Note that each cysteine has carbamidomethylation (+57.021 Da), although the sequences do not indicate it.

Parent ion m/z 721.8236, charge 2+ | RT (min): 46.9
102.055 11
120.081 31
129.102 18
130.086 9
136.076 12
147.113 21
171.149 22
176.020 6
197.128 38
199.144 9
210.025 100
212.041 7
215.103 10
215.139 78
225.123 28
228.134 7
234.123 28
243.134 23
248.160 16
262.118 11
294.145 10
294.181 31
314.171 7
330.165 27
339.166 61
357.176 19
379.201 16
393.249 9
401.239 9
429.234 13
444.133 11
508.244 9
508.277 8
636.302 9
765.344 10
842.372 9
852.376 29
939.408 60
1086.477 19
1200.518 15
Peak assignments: 147.11 [y1 +K]; 248.16 [y2 +T]; 379.20 [y3 +M]; 508.24 [y4 +E]; 636.30 [y5 +Q]; 765.34 [y6 +E]; 852.38 [y7 +S]; 939.41 [y8 +S]; 1086.48 [y9 +F]; 1200.52 [y10 +N]; 243.13 [b2 +EL]; 357.18 [b3 +N]; 129.10 [y1-18]; 130.09 [y1-17]; 225.12 [b2-18]; 339.17 [b3-18]; 102.06 [a1]; 215.14 [a2]; 228.13 [int LN]; 234.12 [int NF-28]; 262.12 [int NF]; 120.08 [immonium F]
Peptide matches: {"ELNFSSEQEMTK": "highly likely, 90%"}
Modifications: none
Elemental formula: C60H95N15O24S
Error: -4.8 ppm
Cleavages seen: 10 of 11
Taxon: Porites lobata
Neutral mass: 1441.633 Da

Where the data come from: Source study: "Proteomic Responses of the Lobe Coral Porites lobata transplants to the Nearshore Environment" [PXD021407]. The analysed material came from Porites lobata. Recorded for this sample: material: coral fragment; extract: host S9 post-mitochondrial protein fraction, tryptic digest. The proteins had been digested by trypsin. How were the spectra acquired? On Q Exactive, using HCD.